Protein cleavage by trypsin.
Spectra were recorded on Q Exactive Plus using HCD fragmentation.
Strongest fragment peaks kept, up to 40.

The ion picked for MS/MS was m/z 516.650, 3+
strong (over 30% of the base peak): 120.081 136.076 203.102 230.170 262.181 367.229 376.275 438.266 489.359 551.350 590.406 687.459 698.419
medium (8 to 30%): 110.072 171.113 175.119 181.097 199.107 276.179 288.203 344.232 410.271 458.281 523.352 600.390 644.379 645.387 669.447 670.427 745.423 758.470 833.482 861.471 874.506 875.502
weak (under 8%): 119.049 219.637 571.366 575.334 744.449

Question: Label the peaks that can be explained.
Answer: 376.275 y(1) +K(tmt) | 489.359 y(2) +L | 590.406 y(3) +T | 687.459 y(4) +P | 344.232 y(4)^2 | 367.229 b(1) +(tmt)-H | 438.266 b(2) +A | 219.637 b(2)^2 | 551.350 b(3) +I | 276.179 b(3)^2 | 698.419 b(4) +F | 669.447 y(4)-H2O | 670.427 y(4)-NH3 | 410.271 a(2) | 523.352 a(3) | 171.113 internal-PT-CO | 181.097 internal-PT-H2O | 199.107 internal-PT | 110.072 H immonium | 120.081 F immonium | 136.076 Y immonium | 230.170 cleaved tag

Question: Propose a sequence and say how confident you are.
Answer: (tmt)-HAIFYPTLK(tmt)
Posterior probability: 99%

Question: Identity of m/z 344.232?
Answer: Peak m/z 344.232 -> y(4)^2: the last 4 residues (PTLK), charge 2+.

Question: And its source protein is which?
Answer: Chitinase domain-containing protein 1 (CHID1, A0A8V0ZRT1), residues 353 to 361.

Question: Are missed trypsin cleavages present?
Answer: Zero.